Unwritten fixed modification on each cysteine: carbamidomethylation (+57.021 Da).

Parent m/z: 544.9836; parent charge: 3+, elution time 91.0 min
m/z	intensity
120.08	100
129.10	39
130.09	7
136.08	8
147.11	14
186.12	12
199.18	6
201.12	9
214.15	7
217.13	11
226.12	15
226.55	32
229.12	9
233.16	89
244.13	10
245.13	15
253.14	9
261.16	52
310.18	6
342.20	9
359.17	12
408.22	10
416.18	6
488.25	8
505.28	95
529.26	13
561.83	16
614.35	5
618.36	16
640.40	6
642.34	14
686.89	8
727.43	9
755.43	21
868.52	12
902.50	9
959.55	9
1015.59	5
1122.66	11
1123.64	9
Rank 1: FIIDGKDLLIPFNK (99%)
Mods: none
Chemical formula: C79H125N17O20
Calculated monoisotopic mass: 1631.9287 Da
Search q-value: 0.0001
Measured neutral mass: 1631.929 Da
Peak annotations: 147.11 = y1+, 408.22 = y3+, 505.28 = y4+, 253.14 = y4++, 618.36 = y5+, 959.55 = y8+, 261.16 = b2+, 902.50 = b8+, 1015.59 = b9+, 686.89 = b12++, 129.10 = y1-H2O+, 130.09 = y1-NH3+, 244.13 = y2-NH3+, 488.25 = y4-NH3+, 233.16 = a2+, 186.12 = internal-GK, 201.12 = internal-ID-CO, 217.13 = internal-PF-CO, 229.12 = internal-ID, 245.13 = internal-PF, 342.20 = internal-IID, 359.17 = internal-PFN, 416.18 = internal-DGKD, 120.08 = imm F

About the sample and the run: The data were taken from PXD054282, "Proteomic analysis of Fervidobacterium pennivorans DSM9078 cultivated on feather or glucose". The biological material was derived from Fervidobacterium pennivorans DSM 9078. Sample conditions: strain: DSM 9078; genome: CP003260. The proteins underwent trypsin digestion. Analysis was carried out on Orbitrap Exploris 480.